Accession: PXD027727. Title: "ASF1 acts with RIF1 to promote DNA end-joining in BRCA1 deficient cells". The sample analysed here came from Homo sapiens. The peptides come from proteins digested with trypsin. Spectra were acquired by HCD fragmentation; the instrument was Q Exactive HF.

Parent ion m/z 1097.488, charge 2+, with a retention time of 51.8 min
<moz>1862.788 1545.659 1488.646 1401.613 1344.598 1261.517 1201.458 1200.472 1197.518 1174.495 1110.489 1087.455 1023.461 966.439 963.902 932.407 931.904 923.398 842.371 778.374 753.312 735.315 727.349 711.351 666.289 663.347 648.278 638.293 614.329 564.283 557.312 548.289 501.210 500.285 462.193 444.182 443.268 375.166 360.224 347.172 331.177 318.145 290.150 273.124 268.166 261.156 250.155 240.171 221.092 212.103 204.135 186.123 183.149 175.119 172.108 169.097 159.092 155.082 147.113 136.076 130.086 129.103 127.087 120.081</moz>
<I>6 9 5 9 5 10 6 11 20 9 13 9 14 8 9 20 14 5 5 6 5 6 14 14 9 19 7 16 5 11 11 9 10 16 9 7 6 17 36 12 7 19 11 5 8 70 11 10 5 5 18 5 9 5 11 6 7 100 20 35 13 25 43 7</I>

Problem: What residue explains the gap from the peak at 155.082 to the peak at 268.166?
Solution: Gap 113.084: leucine or isoleucine (L/I), residue mass 113.084.

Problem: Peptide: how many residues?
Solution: Residue count: 23.

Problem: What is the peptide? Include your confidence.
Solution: GPIPGYGSGFSSGGMDYGM[Oxidation]VGGK (95%)

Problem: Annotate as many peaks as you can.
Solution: b2 = 155.082 | y3 = 261.156 | a2 = 127.087 | y4 = 360.224 | Imm-Y = 136.076 | y1-H2O = 129.103 | y13-CH4SO = 1197.518 | y1 = 147.113 | y20-CH4SO^2 M+1 = 932.407 | y7-CH4SO = 663.347 | int PGY = 318.145 | y2 = 204.135 | int PGYG = 375.166 | y6-CH4SO = 500.285 | y20-CH4SO^2 = 931.904 | b8-H2O = 711.351 | y11-CH4SO = 1023.461 | y7 = 727.349 | y12-CH4SO = 1110.489 | y1-NH3 = 130.086 | y6 = 564.283 | b3-H2O = 250.155 | a3 = 240.171 | y13 = 1261.517 | y20^2 = 963.902 | y15-CH4SO = 1401.613 | y12 = 1174.495 | y17-CH4SO = 1545.659 | y11 = 1087.455 | b3 = 268.166 | y10-CH4SO = 966.439 | Imm-F = 120.081 | y8-CH4SO = 778.374 | y2-H2O = 186.123 | int GY = 221.092 | y14-CH4SO = 1344.598 | y8 = 842.371 | y16-CH4SO = 1488.646